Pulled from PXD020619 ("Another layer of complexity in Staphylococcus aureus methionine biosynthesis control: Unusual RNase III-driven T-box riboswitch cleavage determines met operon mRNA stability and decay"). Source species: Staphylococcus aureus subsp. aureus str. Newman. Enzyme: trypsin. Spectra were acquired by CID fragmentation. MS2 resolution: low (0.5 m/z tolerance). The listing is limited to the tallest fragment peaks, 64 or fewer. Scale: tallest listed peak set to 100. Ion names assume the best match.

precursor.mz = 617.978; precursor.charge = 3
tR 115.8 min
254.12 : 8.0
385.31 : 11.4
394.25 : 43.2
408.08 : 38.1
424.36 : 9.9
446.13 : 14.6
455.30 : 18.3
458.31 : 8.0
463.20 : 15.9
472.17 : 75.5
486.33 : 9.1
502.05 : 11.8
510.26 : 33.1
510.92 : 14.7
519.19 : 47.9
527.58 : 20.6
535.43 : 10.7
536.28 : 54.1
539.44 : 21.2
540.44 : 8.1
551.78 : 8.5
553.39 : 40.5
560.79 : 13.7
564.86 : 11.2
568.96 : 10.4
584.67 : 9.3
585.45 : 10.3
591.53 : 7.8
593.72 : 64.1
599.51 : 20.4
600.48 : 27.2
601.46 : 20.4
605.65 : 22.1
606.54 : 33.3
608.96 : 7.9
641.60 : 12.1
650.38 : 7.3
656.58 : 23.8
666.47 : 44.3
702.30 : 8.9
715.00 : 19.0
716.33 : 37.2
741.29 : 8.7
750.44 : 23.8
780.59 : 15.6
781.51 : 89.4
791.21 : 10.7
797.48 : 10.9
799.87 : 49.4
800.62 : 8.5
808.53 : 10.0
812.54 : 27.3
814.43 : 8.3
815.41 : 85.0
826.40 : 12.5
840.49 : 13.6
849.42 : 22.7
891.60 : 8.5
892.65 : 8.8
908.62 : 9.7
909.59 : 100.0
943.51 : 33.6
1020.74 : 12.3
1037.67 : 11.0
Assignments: 254.12 -> y2 +VK(+8.01) | 424.36 -> y4 +AV | 553.39 -> y5 +E | 666.47 -> y6 +I | 781.51 -> y7 +D | 909.59 -> y8 +Q | 455.30 -> y8²⁺ | 1037.67 -> y9 +Q | 519.19 -> y9²⁺ | 568.96 -> y10²⁺ +V | 486.33 -> b4 | 716.33 -> b6 +DD | 815.41 -> b7 +V | 943.51 -> b8 +Q | 472.17 -> b8²⁺ | 536.28 -> b9²⁺ +Q | 593.72 -> b10²⁺ +D | 650.38 -> b11²⁺ +I | 715.00 -> b12²⁺ +E | 750.44 -> b13²⁺ +A | 799.87 -> b14²⁺ +V | 849.42 -> b15²⁺ +V | 535.43 -> y5-H2O | 891.60 -> y8-H2O | 458.31 -> a4 | 840.49 -> y14²⁺ or b15-H2O²⁺
Sequence: DGR(+10.01)FDDVQQDIEAVVK(+8.01)
Assignment confidence: very high
Alternatives: none close
Modifications: a heavy SILAC label on R3 and a heavy SILAC label on K16
Formula: C66[13C]12H124N16[15N]6O29
Calculated monoisotopic mass: 1850.9129 Da
Bonds covered: 11 of 15